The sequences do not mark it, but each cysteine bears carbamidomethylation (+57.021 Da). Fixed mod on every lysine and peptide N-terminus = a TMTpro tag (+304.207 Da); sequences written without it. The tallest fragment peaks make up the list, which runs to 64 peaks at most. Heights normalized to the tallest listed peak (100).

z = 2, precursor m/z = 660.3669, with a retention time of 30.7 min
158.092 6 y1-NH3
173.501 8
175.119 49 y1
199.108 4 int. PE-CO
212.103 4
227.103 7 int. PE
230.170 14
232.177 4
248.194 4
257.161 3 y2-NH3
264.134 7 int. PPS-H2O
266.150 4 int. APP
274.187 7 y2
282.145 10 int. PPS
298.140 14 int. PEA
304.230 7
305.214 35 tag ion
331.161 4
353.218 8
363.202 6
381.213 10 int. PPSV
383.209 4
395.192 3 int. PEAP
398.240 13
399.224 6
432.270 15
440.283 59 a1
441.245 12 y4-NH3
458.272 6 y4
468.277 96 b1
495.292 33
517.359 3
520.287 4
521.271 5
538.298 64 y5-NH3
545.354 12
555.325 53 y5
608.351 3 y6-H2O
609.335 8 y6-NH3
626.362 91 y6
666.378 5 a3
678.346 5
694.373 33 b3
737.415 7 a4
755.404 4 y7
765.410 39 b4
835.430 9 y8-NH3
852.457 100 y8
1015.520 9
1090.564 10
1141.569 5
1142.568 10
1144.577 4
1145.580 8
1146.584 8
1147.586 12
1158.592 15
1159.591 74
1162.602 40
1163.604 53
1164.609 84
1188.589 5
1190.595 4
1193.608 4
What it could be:
  YPEAPPSVR - 0.99
Modifications: only the fixed ones
Elemental formula: C54[13C]7H95N13[15N]2O17
Mass error: -1.0 ppm
Bond coverage: 7 of 8
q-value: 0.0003
Observed mass: 1318.719 Da
Order not shown by the fragments: P6-S7

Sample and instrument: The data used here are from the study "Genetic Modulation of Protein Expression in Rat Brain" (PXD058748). The sample comes from Rattus norvegicus. Sample conditions: material: whole brain. The digestion used trypsin. Data were collected with HCD fragmentation on Orbitrap Fusion.